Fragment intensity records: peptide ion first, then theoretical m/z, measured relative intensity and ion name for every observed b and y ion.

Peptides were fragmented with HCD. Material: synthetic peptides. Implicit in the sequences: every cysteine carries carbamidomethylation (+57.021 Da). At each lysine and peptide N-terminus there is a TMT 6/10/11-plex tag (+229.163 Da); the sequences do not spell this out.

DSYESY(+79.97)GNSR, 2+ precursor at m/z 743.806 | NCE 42
175.119 850 <y(1)>
262.151 490 <y(2)>
345.197 1000 <b(1)>
376.194 100 <y(3)>
432.229 480 <b(2)>
433.215 180 <y(4)>
595.292 420 <b(3)>
676.245 120 <y(5)>
724.335 760 <b(4)>
763.277 390 <y(6)>
811.367 520 <b(5)>
1054.397 110 <b(6)>
1055.383 80 <y(8)>
1142.415 420 <y(9)>
1225.461 70 <b(8)>
1312.493 250 <b(9)>

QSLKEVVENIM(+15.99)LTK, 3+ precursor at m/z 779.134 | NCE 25
358.229 89 <b(1)>
376.276 200 <y(1)>
425.767 67 <y(5)(2+)>
458.305 44 <b(4)(2+)>
477.323 311 <y(2)>
482.789 22 <y(6)(2+)>
522.826 156 <b(5)(2+)>
572.361 311 <b(6)(2+)>
590.407 244 <y(3)>
621.895 422 <b(7)(2+)>
686.416 467 <b(8)(2+)>
737.443 511 <y(4)>
743.438 511 <b(9)(2+)>
799.980 1000 <b(10)(2+)>
850.527 111 <y(5)>
873.497 311 <b(11)(2+)>
889.529 22 <y(11)(2+)>
930.039 333 <b(12)(2+)>
964.570 156 <y(6)>
980.563 200 <b(13)(2+)>
989.587 111 <y(13)(2+)>
1093.612 133 <y(7)>
1192.681 89 <y(8)>
1242.782 44 <b(7)>
1291.749 22 <y(9)>
1371.825 44 <b(8)>

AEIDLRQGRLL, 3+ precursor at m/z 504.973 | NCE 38
132.102 20 <y(1)>
245.186 10 <y(2)>
301.207 30 <b(1)>
371.738 330 <y(6)(2+)>
428.280 1000 <y(7)(2+)>
430.250 140 <b(2)>
458.309 30 <y(4)>
464.277 10 <b(6)(2+)>
485.793 10 <y(8)(2+)>
542.335 20 <y(9)(2+)>
543.334 50 <b(3)>
586.367 90 <y(5)>
658.361 450 <b(4)>

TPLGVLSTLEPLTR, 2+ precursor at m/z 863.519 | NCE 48
175.119 570 <y(1)>
276.167 130 <y(2)>
331.218 730 <b(1)>
389.251 40 <y(3)>
428.271 20 <b(2)>
486.303 1000 <y(4)>
541.355 130 <b(3)>
598.376 370 <b(4)>
615.346 50 <y(5)>
697.445 280 <b(5)>
728.430 50 <y(6)>
810.529 70 <b(6)>
829.478 40 <y(7)>
897.561 40 <b(7)>
916.510 60 <y(8)>
998.608 20 <b(8)>
1029.594 50 <y(9)>
1128.662 10 <y(10)>
1185.684 50 <y(11)>
1298.768 10 <y(12)>
1395.821 70 <y(13)>

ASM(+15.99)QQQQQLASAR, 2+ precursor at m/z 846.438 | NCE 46
175.119 1000 <y(1)>
246.156 230 <y(2)>
301.207 800 <b(1)>
333.188 210 <y(3)>
388.239 780 <b(2)>
404.225 310 <y(4)>
517.309 210 <y(5)>
535.275 140 <b(3)>
645.368 170 <y(6)>
663.333 120 <b(4)>
773.426 180 <y(7)>
791.392 110 <b(5)>
901.485 160 <y(8)>
919.451 50 <b(6)>
1029.544 130 <y(9)>
1157.602 160 <y(10)>

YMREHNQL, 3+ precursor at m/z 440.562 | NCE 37
132.102 130 <y(1)>
340.691 210 <b(3)(2+)>
393.234 100 <b(1)>
405.212 380 <b(4)(2+)>
473.742 1000 <b(5)(2+)>
524.274 70 <b(2)>
530.763 540 <b(6)(2+)>
594.793 70 <b(7)(2+)>
680.375 30 <b(3)>
809.418 70 <b(4)>

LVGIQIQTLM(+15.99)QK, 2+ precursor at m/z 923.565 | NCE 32
343.254 1000 <b(1)>
376.276 450 <y(1)>
442.323 890 <b(2)>
499.344 570 <b(3)>
504.334 310 <y(2)>
612.428 680 <b(4)>
651.370 220 <y(3)>
740.487 750 <b(5)>
752.442 40 <y(11)(2+)>
764.454 130 <y(4)>
853.571 530 <b(6)>
865.501 220 <y(5)>
981.629 340 <b(7)>
993.560 270 <y(6)>
1082.677 210 <b(8)>
1106.644 180 <y(7)>
1195.761 180 <b(9)>
1234.703 230 <y(8)>
1342.797 50 <b(10)>
1347.787 50 <y(9)>
1404.808 240 <y(10)>
1470.855 50 <b(11)>
1503.877 170 <y(11)>

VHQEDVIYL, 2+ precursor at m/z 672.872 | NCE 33
295.165 150 <y(2)>
362.203 60 <b(4)(2+)>
419.716 1000 <b(5)(2+)>
466.298 40 <b(2)>
469.251 700 <b(6)(2+)>
507.318 10 <y(4)>
525.793 70 <b(7)(2+)>
594.356 20 <b(3)>
723.399 10 <b(4)>
838.426 80 <b(5)>
937.494 100 <b(6)>
1050.578 80 <b(7)>

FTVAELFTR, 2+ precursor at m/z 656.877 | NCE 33
175.119 580 <y(1)>
276.167 90 <y(2)>
377.239 450 <b(1)>
423.235 60 <y(3)>
478.286 300 <b(2)>
536.319 690 <y(4)>
577.355 290 <b(3)>
648.392 760 <b(4)>
665.362 90 <y(5)>
736.399 240 <y(6)>
777.434 1000 <b(5)>
835.467 180 <y(7)>
890.518 550 <b(6)>
936.515 390 <y(8)>
1037.587 200 <b(7)>
1138.635 150 <b(8)>

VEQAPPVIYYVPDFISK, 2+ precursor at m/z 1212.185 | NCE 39
329.239 240 <b(1)>
376.276 200 <y(1)>
458.281 450 <b(2)>
463.308 350 <y(2)>
576.392 110 <y(3)>
586.340 1000 <b(3)>
657.377 840 <b(4)>
723.460 350 <y(4)>
754.430 110 <b(5)>
838.487 30 <y(5)>
851.482 10 <b(6)>
884.000 60 <y(13)(2+)>
935.540 780 <y(6)>
950.551 160 <b(7)>
1034.608 140 <y(7)>
1063.635 110 <b(8)>
1197.672 90 <y(8)>
1226.698 60 <b(9)>
1360.735 90 <y(9)>
1389.762 50 <b(10)>
1473.819 40 <y(10)>
1488.830 30 <b(11)>
1669.940 20 <y(12)>
1766.993 30 <y(13)>

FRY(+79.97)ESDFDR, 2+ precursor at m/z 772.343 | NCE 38
175.119 1000 <y(1)>
290.146 60 <y(2)>
377.239 60 <b(1)>
437.214 650 <y(3)>
453.210 20 <b(4)(2+)>
496.726 10 <b(5)(2+)>
533.340 40 <b(2)>
552.241 30 <y(4)>
554.239 170 <b(6)(2+)>
584.227 10 <y(8)(2+)>
627.773 30 <b(7)(2+)>
639.273 80 <y(5)>
685.287 230 <b(8)(2+)>
768.316 20 <y(6)>
776.369 10 <b(3)>
905.412 30 <b(4)>
992.444 20 <b(5)>
1107.471 250 <b(6)>
1254.539 20 <b(7)>
1369.566 160 <b(8)>

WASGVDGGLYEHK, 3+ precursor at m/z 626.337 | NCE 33
257.171 760 <y(2)(2+)>
321.692 180 <y(3)(2+)>
376.276 820 <y(1)>
403.224 520 <y(4)(2+)>
416.250 120 <b(1)>
459.766 100 <y(5)(2+)>
487.287 130 <b(2)>
488.277 130 <y(6)(2+)>
513.335 1000 <y(2)>
516.787 450 <y(7)(2+)>
574.319 180 <b(3)>
631.340 230 <b(4)>
642.377 590 <y(3)>
652.346 40 <y(10)(2+)>
695.862 60 <y(11)(2+)>
730.409 220 <b(5)>
751.367 80 <b(12)(2+)>
805.441 360 <y(4)>
845.435 380 <b(6)>
902.457 60 <b(7)>
959.478 770 <b(8)>
1032.568 30 <y(7)>
1072.562 390 <b(9)>
1147.594 40 <y(8)>
1235.626 50 <b(10)>
1364.668 70 <b(11)>

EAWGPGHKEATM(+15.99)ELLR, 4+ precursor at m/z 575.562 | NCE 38
175.119 450 <y(1)>
288.203 70 <y(2)>
359.213 330 <b(1)>
401.287 200 <y(3)>
430.250 690 <b(2)>
441.252 420 <b(8)(3+)>
482.746 290 <b(7)(2+)>
484.266 540 <b(9)(3+)>
491.608 60 <y(10)(3+)>
507.945 280 <b(10)(3+)>
510.615 20 <y(11)(3+)>
530.330 150 <y(4)>
541.628 90 <b(11)(3+)>
542.966 80 <y(12)(3+)>
561.973 50 <y(13)(3+)>
590.640 40 <b(12)(3+)>
616.329 330 <b(3)>
633.654 60 <b(13)(3+)>
661.375 40 <b(8)(2+)>
668.379 150 <y(9)(2+)>
673.351 1000 <b(4)>
677.365 50 <y(5)>
725.896 30 <b(9)(2+)>
736.908 60 <y(10)(2+)>
761.414 30 <b(10)(2+)>
765.419 90 <y(11)(2+)>
770.403 30 <b(5)>
778.413 70 <y(6)>
813.945 40 <y(12)(2+)>
827.425 350 <b(6)>
842.456 30 <y(13)(2+)>
849.450 40 <y(7)>
964.484 10 <b(7)>
978.492 40 <y(8)>